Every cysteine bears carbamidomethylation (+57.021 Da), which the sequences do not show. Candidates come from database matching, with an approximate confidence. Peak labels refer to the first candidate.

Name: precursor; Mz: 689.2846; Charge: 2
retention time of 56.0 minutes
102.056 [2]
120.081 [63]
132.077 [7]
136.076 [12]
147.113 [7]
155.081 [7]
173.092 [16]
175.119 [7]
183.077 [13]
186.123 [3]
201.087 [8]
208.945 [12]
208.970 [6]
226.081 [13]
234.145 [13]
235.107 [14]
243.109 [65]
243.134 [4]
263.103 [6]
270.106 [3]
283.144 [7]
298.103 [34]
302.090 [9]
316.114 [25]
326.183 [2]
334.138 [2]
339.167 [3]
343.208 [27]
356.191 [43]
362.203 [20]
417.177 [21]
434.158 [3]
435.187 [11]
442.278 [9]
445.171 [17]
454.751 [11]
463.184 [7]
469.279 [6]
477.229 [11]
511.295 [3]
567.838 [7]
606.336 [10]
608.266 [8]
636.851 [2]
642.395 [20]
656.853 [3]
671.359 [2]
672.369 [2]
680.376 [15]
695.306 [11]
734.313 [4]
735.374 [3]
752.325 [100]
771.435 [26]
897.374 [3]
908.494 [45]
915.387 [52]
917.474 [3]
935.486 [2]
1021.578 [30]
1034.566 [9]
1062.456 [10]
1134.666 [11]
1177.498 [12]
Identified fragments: y1 = 147.113; y2 = 234.145; y4 = 362.203; y5 = 477.229; y6 = 608.266; y7 = 695.306; y8 = 752.325; y9 = 915.387; y10 = 1062.456; b2 = 201.087; b3 = 316.114; b4 = 463.184; y8-H2O = 734.313; y9-H2O = 897.374; b2-H2O = 183.077; b3-H2O = 298.103; b4-H2O = 445.171; a1 = 102.056; a2 = 173.092; a4 = 435.187; internal DF-CO = 235.107; internal DF = 263.103; internal ADF = 334.138; Imm-F = 120.081; Imm-Y = 136.076
Shortlist:
- EADFYGSMDGASK - firm, 99%
Calculated mass: 1376.5554 Da | Error: -0.6 ppm | Bonds covered: 10 of 12 | Precursor neutral mass: 1376.555 Da | Residues the ladder does not order: E1-A2, G10-A11
Probably mixed in: NQILHESIVPAR, charge 2, m/z 688.89; its peaks: y1 = 175.119; b2 = 243.109; y3 = 343.208; b3 = 356.191; y4 = 442.278; b4 = 469.279; b5 = 606.336; y6 = 642.395; b6 = 735.374; y7 = 771.435; y8 = 908.494; y9 = 1021.578; b9 = 1034.566; y10 = 1134.666

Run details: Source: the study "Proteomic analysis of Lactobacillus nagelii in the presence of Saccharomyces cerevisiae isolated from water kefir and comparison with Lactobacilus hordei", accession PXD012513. Protein digestion was performed with trypsin. Fragment spectra were generated by HCD and measured on Q Exactive HF.